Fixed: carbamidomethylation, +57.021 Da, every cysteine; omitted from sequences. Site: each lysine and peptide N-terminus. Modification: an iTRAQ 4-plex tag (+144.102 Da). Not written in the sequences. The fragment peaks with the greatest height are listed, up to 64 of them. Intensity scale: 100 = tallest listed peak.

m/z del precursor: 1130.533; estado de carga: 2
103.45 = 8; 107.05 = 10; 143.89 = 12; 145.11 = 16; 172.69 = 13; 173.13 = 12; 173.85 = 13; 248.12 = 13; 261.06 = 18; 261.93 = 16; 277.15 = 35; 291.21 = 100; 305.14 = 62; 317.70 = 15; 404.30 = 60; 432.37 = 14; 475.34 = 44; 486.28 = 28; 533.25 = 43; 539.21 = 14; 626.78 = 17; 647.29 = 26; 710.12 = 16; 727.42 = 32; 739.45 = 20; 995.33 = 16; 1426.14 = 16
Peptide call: CLDNNEGNSNCVTYALK - probable, 90%
Modifications: only the fixed ones | Calculated monoisotopic mass: 2259.0504 Da | Explained intensity: 59% | Bond coverage: 7 of 16 | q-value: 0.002 | Measured neutral mass: 2259.051 Da | Order not fixed by the main ion series: L2-D3, N5-V12, T13-Y14
Peak identities:
* 291.21 = y1 +K
* 404.30 = y2 +L
* 475.34 = y3 +A
* 739.45 = y5 +TY
* 305.14 = b1 +C
* 533.25 = b3 +LD
* 647.29 = b4 +N
* 277.15 = a1
* 145.11 = intact tag

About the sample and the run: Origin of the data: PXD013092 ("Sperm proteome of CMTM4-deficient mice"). Sample source (organism): Mus musculus. Conditions of this sample: material: sperm; itraq mix: Cmtm4 knockout and wild type. Cleaved with trypsin. The mass spectrometer used for acquisition was Q Exactive.